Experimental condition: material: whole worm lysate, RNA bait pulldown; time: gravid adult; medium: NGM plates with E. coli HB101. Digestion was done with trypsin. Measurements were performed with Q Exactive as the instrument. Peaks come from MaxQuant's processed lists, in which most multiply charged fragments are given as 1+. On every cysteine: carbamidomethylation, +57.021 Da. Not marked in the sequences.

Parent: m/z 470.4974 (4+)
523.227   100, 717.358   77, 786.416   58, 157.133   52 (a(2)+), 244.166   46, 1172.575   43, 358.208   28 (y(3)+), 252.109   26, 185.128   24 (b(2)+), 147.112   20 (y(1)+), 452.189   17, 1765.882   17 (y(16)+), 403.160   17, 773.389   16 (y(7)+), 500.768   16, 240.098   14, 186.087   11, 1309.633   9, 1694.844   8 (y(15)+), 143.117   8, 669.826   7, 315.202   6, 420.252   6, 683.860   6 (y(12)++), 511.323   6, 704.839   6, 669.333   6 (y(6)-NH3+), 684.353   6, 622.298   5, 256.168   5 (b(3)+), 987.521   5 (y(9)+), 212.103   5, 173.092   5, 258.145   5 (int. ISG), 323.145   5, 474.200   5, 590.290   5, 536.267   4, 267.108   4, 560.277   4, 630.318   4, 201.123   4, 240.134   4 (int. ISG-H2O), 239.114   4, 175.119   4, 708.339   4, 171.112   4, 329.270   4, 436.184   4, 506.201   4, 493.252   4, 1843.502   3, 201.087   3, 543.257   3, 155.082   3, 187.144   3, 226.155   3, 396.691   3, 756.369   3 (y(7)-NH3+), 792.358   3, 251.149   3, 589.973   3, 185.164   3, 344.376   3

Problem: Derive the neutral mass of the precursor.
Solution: 1877.960 Da, obtained as 4 × (m/z − 1.00728).

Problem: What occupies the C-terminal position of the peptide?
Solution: K = lysine.

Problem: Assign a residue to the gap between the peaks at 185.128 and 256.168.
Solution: Subtraction gives 71.040, which matches the residue mass of alanine (A) (71.037).

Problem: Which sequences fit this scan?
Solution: LAAEQHEITISGRDPNK, 98%

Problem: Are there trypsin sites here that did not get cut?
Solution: The sequence shows 1: after R13.